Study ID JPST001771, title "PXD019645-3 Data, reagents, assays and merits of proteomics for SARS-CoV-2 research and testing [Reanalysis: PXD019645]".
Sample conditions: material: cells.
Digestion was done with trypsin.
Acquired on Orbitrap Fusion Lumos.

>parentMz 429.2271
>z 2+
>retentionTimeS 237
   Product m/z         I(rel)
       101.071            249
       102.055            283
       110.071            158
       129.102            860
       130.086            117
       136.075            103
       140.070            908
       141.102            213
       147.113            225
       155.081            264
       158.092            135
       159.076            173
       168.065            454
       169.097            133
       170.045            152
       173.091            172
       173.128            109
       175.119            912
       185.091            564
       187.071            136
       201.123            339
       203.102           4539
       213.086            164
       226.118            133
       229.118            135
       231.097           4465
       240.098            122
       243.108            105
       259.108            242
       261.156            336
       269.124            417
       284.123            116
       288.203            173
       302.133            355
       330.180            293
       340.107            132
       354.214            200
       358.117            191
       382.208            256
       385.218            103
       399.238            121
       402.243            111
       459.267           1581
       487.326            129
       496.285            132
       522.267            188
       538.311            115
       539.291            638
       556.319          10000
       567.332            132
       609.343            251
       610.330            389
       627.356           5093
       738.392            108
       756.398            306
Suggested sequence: TEAPGNLR, 99%
Formula: C35H60N12O13 | Theoretical neutral mass: 856.4403 Da | Error: -0.7 ppm | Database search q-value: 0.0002 | Observed mass: 856.440 Da
Fragment matches: 556.32 = y5, 627.36 = y6, 203.10 = a2, 231.10 = b2, 459.27 = y4, 175.12 = y1, 539.29 = y5-NH3, 269.12 = int PGN, 610.33 = y6-NH3, 302.13 = b3, 756.40 = y7, 102.06 = E immonium, 155.08 = int PG, 382.21 = int PGNL, 141.10 = int AP-CO, 288.20 = y2, 213.09 = b2-H2O, 158.09 = y1-NH3, 169.10 = int AP, 226.12 = int APG, 284.12 = b3-H2O, 402.24 = y3, 738.39 = y7-H2O, 385.22 = y3-NH3